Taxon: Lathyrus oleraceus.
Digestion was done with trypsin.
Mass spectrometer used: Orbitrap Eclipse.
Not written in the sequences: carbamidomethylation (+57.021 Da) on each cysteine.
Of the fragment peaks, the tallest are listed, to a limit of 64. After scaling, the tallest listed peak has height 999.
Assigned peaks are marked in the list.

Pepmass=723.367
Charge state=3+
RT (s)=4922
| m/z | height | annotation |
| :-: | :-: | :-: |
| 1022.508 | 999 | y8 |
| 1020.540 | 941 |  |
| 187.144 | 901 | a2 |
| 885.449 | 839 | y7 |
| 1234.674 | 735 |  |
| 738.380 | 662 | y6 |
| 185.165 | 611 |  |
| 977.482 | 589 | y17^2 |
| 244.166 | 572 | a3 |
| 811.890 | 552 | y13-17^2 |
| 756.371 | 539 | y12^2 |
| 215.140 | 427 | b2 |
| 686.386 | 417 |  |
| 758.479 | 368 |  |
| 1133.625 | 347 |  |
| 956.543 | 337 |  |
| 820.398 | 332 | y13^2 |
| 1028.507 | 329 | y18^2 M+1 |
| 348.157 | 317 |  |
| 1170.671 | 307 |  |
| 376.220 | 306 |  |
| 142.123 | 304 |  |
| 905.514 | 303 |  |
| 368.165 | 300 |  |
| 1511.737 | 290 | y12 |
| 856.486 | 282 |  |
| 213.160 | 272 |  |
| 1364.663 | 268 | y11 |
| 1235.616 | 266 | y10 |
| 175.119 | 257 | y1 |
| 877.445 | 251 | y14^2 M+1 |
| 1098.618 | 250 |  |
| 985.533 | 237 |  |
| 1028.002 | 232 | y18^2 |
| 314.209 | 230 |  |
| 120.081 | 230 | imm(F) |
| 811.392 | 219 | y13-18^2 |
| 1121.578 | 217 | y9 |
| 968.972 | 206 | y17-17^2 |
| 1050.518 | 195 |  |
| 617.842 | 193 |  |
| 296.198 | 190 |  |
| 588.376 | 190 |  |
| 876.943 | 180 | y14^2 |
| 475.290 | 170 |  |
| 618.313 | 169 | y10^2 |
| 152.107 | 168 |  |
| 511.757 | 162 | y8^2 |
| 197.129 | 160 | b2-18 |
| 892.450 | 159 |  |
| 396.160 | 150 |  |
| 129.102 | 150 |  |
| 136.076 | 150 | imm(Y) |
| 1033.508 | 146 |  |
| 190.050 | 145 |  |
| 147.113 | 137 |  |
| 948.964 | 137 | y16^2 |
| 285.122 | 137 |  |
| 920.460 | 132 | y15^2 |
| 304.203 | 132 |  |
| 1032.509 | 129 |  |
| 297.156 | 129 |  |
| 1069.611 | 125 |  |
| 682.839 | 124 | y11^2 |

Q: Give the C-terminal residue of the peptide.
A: R, that is, arginine.

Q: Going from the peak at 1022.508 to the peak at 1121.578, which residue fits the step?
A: The gap equals 99.070 and corresponds to valine (V), which has a residue mass of 99.068.

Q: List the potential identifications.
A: LTGGSIQFENVHFGYLTER (99%)
Looks chimeric with: VITLDM(ox)GLLVAGTK (2+, m/z 723.92): y1 (147.113) | b2 (213.160) | b3 (314.209) | y4 (376.220) | y5 (475.290) | y6 (588.376) | y8 (758.479) | y9 (905.514) | y10 (1020.540) | y11 (1133.625) | y12 (1234.674)